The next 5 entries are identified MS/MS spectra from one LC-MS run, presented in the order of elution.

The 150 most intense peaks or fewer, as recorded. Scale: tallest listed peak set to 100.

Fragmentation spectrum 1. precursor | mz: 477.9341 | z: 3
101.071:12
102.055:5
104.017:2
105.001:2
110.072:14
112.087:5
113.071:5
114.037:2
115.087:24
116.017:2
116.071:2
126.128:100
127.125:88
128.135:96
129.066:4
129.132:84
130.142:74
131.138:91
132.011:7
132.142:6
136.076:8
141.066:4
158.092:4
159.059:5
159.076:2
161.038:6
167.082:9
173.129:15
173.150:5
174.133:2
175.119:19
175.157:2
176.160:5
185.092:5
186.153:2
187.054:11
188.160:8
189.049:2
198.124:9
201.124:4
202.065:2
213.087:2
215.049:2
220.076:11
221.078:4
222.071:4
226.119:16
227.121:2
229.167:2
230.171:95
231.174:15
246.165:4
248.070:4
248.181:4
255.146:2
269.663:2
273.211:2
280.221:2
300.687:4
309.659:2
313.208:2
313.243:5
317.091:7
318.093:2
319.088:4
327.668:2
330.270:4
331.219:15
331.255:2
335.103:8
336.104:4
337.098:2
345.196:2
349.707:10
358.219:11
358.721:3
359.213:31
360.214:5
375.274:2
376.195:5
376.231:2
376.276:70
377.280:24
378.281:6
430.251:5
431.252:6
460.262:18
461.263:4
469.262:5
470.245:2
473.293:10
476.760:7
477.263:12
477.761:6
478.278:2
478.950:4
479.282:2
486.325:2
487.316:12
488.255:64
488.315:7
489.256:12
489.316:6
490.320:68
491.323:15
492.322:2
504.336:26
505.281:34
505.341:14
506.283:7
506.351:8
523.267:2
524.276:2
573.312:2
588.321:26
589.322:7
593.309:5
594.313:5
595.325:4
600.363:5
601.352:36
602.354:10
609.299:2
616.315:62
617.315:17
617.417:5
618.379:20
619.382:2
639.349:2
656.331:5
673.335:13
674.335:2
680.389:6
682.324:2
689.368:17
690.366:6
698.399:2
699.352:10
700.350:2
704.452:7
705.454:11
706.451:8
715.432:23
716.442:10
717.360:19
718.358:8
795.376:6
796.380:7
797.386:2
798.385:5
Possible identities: {"[+229.1629]-EEQTPQNK[+229.1629]": "99%"}
Precursor mass error: +2.3 ppm | Explained intensity: 70% | Neutral mass: 1430.780 Da | Order taken from the database: none
Assignments:
y1 376.276
y2 490.320
y3 618.379
y4 715.432
y4^2 358.219
b1 359.213
b2 488.255
b3 616.315
b4 717.360
y2-NH3 473.293
y3-H2O 600.363
y3-NH3 601.352
y4-NH3 698.399
y4-NH3^2 349.707
b2-H2O 470.245
b4-H2O 699.352
a1 331.219
a2 460.262
a3 588.321
a4 689.368
internal PQ-CO 198.124
internal PQ 226.119
imm(Q) 101.071
imm(E) 102.055
whole tag 230.171
reporter 126.128
reporter 127.125
reporter 128.135
reporter 129.132
reporter 130.142
reporter 131.138
reporter M+1 132.142
internal PQ M+1 227.121
whole tag M+1 231.174
y4^2 M+1 358.721
b1 M+1 360.214
y1 M+1 377.280
y1 M+2 378.281
a2 M+1 461.263
b2 M+1 489.256
y2 M+1 491.323
y2 M+2 492.322
a3 M+1 589.322
y3-NH3 M+1 602.354
b3 M+1 617.315
y3 M+1 619.382
a4 M+1 690.366
b4-H2O M+1 700.350
y4 M+1 716.442
b4 M+1 718.358

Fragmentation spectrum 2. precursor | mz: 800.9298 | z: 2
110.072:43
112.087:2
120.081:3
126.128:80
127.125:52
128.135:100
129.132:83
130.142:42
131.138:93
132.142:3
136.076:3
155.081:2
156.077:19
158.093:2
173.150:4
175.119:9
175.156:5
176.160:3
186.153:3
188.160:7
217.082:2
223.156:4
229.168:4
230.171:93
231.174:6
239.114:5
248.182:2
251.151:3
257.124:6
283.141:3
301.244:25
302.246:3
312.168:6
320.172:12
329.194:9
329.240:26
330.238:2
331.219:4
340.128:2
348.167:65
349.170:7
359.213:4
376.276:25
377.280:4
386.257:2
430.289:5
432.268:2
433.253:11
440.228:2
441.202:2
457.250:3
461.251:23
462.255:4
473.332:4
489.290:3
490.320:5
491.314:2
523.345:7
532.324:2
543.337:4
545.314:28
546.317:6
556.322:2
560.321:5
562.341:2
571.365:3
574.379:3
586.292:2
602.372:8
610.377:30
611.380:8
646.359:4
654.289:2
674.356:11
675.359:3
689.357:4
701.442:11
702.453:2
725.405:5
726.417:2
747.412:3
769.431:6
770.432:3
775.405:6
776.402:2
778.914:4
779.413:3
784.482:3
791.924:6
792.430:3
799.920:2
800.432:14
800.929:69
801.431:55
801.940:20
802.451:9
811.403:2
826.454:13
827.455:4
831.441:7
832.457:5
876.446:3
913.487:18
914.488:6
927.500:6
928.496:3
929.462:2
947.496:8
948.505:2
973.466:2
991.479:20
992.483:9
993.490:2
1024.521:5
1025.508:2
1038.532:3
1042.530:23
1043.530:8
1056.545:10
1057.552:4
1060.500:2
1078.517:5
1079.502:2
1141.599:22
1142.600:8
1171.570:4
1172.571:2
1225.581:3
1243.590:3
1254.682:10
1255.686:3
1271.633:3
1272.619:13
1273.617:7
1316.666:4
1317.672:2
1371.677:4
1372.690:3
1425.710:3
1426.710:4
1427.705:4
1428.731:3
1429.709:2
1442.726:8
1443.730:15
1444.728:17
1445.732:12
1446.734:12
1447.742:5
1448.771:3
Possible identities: {"[+229.1629]-VTDETTDSFK[+229.1629]": "99%"}
Precursor mass error: +3.3 ppm | Explained intensity: 62% | Neutral mass: 1599.845 Da | Order taken from the database: none
Assignments:
y1 376.276
y2 523.345
y3 610.377
y4 725.405
y5 826.454
y6 927.500
y7 1056.545
y8 1171.570
y8^2 586.292
y9 1272.619
b1 329.240
b2 430.289
b3 545.314
b4 674.356
b5 775.405
b6 876.446
b7 991.479
b8 1078.517
b9 1225.581
y7-H2O 1038.532
b7-H2O 973.466
b8-H2O 1060.500
a1 301.244
a4 646.359
a5 747.412
p-H2O^2 791.924
p^2 800.929
imm(F) 120.081
whole tag 230.171
reporter 126.128
reporter 127.125
reporter 128.135
reporter 129.132
reporter 130.142
reporter 131.138
reporter M+1 132.142
whole tag M+1 231.174
a1 M+1 302.246
y1 M+1 377.280
b3 M+1 546.317
y3 M+1 611.380
b4 M+1 675.359
b5 M+1 776.402
p-H2O^2 M+1 792.430
p^2 M+1 801.431
p^2 M+2 801.940
y5 M+1 827.455
y6 M+1 928.496
b7 M+1 992.483
b7 M+2 993.490
y7 M+1 1057.552
y8 M+1 1172.571
y9 M+1 1273.617

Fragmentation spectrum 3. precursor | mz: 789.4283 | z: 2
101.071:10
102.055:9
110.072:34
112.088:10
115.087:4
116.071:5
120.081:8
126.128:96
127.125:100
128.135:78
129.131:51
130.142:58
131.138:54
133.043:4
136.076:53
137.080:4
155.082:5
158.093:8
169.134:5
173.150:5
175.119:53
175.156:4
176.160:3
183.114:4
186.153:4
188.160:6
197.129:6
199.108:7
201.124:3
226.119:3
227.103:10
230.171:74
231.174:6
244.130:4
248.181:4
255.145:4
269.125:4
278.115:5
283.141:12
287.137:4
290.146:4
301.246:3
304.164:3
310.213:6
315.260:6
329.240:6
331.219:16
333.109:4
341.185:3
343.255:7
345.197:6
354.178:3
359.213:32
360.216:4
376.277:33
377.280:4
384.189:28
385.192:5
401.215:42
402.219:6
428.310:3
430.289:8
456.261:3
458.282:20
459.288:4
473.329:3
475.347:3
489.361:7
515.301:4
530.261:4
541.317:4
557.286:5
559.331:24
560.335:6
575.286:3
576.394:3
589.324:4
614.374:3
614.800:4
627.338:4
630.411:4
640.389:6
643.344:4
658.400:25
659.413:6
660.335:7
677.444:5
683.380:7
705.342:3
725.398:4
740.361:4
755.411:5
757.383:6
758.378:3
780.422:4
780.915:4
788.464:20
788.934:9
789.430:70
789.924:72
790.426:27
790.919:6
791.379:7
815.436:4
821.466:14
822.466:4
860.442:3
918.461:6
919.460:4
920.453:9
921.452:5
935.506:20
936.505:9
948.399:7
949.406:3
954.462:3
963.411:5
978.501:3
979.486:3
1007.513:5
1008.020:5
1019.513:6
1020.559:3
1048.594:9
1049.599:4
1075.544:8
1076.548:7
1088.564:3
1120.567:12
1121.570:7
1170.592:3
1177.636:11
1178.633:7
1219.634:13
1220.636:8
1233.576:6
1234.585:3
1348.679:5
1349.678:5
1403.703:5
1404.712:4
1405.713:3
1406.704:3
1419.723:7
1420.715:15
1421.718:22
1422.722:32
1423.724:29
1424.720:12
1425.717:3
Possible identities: {"[+229.1629]-EVTVYNLEPER": "90%"}
Precursor mass error: +7.6 ppm | Explained intensity: 63% | Neutral mass: 1576.842 Da | Order taken from the database: none
Assignments:
y1 175.119
y2 304.164
y3 401.215
y4 530.261
y5 643.344
y6 757.383
y7 920.453
y8 1019.513
y9 1120.567
y10 1219.634
b1 359.213
b2 458.282
b3 559.331
b4 658.400
b5 821.466
b6 935.506
b7 1048.594
b8 1177.636
y1-NH3 158.093
y2-NH3 287.137
y3-NH3 384.189
y6-NH3 740.361
b3-H2O 541.317
b4-H2O 640.389
a1 331.219
a2 430.289
p-H2O^2 780.422
p-NH3^2 780.915
p^2 789.430
internal VT-H2O 183.114
internal EP-CO 199.108
internal VT 201.124
internal EP 227.103
internal YN 278.115
imm(E) 102.055
imm(R-NH3) 112.088
imm(Y) 136.076
whole tag 230.171
reporter 126.128
reporter 127.125
reporter 128.135
reporter 129.131
reporter 130.142
reporter 131.138
imm(Y) M+1 137.080
whole tag M+1 231.174
b1 M+1 360.216
y3-NH3 M+1 385.192
y3 M+1 402.219
b2 M+1 459.288
b3 M+1 560.335
b5 M+1 822.466
y7 M+1 921.452
b6 M+1 936.505
b7 M+1 1049.599
y9 M+1 1121.570
b8 M+1 1178.633
y10 M+1 1220.636

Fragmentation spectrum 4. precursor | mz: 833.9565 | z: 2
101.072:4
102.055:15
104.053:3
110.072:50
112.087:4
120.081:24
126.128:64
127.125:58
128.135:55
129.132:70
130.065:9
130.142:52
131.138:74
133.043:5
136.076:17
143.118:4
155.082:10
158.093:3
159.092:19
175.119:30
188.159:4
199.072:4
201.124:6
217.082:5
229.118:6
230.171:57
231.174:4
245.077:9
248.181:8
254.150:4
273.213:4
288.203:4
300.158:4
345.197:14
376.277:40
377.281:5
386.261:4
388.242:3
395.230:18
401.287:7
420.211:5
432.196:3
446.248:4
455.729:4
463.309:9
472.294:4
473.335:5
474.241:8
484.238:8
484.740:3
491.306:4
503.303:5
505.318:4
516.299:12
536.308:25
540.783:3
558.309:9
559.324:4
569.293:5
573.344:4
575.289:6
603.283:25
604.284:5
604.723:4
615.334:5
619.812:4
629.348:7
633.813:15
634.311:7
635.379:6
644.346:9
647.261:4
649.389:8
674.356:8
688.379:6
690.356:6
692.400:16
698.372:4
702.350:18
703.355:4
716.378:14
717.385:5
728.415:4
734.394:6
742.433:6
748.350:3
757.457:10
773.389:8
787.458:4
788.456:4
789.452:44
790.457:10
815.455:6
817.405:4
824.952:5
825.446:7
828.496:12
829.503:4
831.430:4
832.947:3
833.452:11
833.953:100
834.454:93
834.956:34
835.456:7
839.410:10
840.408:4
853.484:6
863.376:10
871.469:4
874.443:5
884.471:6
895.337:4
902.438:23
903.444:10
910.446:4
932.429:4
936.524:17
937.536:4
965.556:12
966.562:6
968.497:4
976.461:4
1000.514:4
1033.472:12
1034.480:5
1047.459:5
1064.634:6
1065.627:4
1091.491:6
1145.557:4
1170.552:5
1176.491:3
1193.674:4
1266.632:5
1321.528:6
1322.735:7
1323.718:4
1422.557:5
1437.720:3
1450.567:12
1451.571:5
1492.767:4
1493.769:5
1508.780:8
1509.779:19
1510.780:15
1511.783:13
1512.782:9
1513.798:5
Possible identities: {"[+229.1629]-DEEVHAGLGELLR": "99%"}
Precursor mass error: +5.7 ppm | Explained intensity: 56% | Neutral mass: 1665.898 Da | Order taken from the database: none
Assignments:
y1 175.119
y2 288.203
y3 401.287
y7 757.457
y8 828.496
y9 965.556
y10 1064.634
y11 1193.674
b1 345.197
b2 474.241
b3 603.283
b4 702.350
b5 839.410
b6 910.446
b6^2 455.729
b7^2 484.238
b8^2 540.783
b9^2 569.293
b10 1266.632
b10^2 633.813
b11^2 690.356
y1-NH3 158.093
a2 446.248
a3 575.289
a4 674.356
p-H2O^2 824.952
p-NH3^2 825.446
p^2 833.953
internal LGE 300.158
imm(E) 102.055
imm(H) 110.072
imm(R-NH3) 112.087
whole tag 230.171
reporter 126.128
reporter 127.125
reporter 128.135
reporter 129.132
reporter 130.142
reporter 131.138
whole tag M+1 231.174
b7^2 M+1 484.740
b3 M+1 604.284
b10^2 M+1 634.311
b4 M+1 703.355
y8 M+1 829.503
p^2 M+1 834.454
p^2 M+2 834.956
p^2 M+3 835.456
b5 M+1 840.408
y9 M+1 966.562

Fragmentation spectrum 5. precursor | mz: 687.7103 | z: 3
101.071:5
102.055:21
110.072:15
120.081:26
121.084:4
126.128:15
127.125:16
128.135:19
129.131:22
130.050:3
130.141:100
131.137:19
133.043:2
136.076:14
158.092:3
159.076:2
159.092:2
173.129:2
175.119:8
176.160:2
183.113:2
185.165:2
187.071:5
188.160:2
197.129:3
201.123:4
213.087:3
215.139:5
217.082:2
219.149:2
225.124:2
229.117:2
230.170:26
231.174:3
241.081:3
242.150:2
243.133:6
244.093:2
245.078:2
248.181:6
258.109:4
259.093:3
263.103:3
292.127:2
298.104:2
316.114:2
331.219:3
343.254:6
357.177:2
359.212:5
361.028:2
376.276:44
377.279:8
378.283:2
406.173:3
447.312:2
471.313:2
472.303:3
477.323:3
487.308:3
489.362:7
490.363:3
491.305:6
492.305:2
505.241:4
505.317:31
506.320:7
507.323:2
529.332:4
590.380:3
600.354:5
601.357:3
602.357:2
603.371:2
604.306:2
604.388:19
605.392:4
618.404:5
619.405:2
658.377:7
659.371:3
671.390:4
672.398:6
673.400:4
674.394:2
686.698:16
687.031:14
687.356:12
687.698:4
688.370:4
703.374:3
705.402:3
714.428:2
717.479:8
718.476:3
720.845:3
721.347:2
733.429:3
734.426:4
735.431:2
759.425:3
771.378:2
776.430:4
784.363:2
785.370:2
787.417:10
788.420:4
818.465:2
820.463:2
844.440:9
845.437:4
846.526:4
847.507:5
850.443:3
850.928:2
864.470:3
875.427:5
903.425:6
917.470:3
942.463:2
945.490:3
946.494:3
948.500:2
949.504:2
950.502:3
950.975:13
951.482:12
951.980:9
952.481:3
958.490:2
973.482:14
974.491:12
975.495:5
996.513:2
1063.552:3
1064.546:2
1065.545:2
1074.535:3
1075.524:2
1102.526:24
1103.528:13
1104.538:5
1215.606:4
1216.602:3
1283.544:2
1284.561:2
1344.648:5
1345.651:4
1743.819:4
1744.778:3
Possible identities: {"[+229.1629]-LWEEGEELELVEK[+229.1629]": "99%"}
Precursor mass error: +0.4 ppm | Explained intensity: 55% | Neutral mass: 2060.109 Da | Order taken from the database: none
Assignments:
y1 376.276
y2 505.317
y3 604.388
y4 717.479
b1 343.254
b2 529.332
b3 658.377
b4 787.417
b5 844.440
b6 973.482
b7 1102.526
b8 1215.606
b9 1344.648
y2-H2O 487.308
y12-H2O^2 850.928
a4 759.425
a6 945.490
a7 1074.535
internal EEG-H2O 298.104
internal EEG 316.114
imm(E) 102.055
imm(W) 159.092
whole tag 230.170
reporter 126.128
reporter 127.125
reporter 128.135
reporter 129.131
reporter 130.141
reporter 131.137
whole tag M+1 231.174
y1 M+1 377.279
y1 M+2 378.283
y2 M+1 506.320
y2 M+2 507.323
y3 M+1 605.392
y4 M+1 718.476
b4 M+1 788.420
b5 M+1 845.437
a6 M+1 946.494
b6 M+1 974.491
b6 M+2 975.495
b7 M+1 1103.528
b7 M+2 1104.538
b8 M+1 1216.602
b9 M+1 1345.651

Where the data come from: The sample originates from Homo sapiens. Experimental condition: run type: fraction series; material: synovial tissue; mixed groups: rheumatoid arthritis pools and osteoarthritis pools; extract: high pH reversed-phase peptide fraction. Peptides were generated by digestion with trypsin. MS/MS on Q Exactive, fragmentation by HCD.